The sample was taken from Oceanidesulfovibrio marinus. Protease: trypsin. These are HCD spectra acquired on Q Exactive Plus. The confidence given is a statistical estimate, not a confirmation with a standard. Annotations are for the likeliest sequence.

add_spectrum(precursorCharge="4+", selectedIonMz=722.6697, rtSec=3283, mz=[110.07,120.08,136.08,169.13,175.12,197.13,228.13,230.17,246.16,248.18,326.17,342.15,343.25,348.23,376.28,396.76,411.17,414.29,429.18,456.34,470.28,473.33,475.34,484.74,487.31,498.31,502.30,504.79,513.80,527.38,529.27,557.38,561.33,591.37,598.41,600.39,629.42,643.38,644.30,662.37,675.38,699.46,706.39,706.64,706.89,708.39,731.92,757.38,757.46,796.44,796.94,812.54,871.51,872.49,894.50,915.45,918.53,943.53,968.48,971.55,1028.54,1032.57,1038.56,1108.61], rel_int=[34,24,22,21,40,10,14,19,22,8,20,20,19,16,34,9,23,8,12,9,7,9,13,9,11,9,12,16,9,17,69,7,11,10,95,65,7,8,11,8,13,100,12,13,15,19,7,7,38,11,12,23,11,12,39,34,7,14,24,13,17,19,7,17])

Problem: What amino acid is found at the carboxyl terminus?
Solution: Arginine [R].

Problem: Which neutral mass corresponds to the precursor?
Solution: 2886.650 Da, obtained as 4 × (m/z − 1.00728).

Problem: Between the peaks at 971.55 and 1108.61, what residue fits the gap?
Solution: It works out to 137.06, which fits histidine (H) (residue mass 137.06).

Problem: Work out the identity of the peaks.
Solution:
175.12 y1 +R
561.33 y5
757.46 y7 +PV
872.49 y8 +D
971.55 y9 +V
1108.61 y10 +H
675.38 y13++ +AGL
731.92 y14++ +I
796.44 y15++ +E
894.50 y17++ +PV
1038.56 y20++ +NSS
487.31 b3 +[TMT6plex]-VTG
600.39 b4 +L
699.46 b5 +V
812.54 b6 +I
643.38 y6-NH3
326.17 internal-PVE
110.07 H immonium
230.17 cleaved tag
796.94 y15++ isotope

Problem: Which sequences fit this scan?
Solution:
- [TMT6plex]-VTGLVINSSPVEIAGLHVDPVTIATR (0.99)
Likely interfering peptide: [TMT6plex]-ALIAPPM[Oxidation]SLLGTLDPQER (3+, m/z 723.07): b2 414.29, b3 527.38, y4 529.27, b4 598.41, y5 644.30, y6 757.38, y8 915.45, y9 1028.54